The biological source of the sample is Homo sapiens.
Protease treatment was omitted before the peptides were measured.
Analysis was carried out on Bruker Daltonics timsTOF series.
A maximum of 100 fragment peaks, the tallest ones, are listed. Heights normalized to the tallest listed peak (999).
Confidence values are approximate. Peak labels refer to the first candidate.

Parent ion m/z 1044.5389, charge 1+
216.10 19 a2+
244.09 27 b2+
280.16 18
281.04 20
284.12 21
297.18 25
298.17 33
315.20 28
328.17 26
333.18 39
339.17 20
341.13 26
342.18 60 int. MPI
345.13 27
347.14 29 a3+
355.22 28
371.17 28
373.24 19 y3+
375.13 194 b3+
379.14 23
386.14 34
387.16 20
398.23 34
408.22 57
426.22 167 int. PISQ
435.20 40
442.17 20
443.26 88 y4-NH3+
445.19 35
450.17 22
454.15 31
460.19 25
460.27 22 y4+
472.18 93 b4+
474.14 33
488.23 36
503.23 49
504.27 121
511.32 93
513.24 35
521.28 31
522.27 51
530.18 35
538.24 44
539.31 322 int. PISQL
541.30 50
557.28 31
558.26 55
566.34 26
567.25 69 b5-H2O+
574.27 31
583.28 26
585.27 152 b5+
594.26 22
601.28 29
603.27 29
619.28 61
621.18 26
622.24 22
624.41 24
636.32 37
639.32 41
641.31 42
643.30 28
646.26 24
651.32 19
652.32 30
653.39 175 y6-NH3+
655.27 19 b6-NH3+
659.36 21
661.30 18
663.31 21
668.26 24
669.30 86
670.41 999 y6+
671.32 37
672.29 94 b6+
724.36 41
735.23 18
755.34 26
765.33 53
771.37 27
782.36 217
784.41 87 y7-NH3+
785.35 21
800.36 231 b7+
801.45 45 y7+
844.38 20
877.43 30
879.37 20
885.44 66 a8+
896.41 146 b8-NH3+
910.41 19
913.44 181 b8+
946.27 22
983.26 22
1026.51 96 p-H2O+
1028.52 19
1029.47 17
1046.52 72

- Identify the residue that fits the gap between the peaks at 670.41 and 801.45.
  The observed gap, 131.04, agrees with the residue mass of methionine (M), 131.04.

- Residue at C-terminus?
  Residue: leucine or isoleucine (L/I).

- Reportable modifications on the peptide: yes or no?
  No, none to report.

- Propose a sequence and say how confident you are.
  NEMPISQLL
Match probability: 99%
Next best: none in contention

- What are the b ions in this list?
  b2, b3, b4, b5, b6, b7 and b8.

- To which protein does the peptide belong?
  T-cell immunoglobulin and mucin domain-containing protein 4 (TIMD4, Q96H15), residues 308 to 316.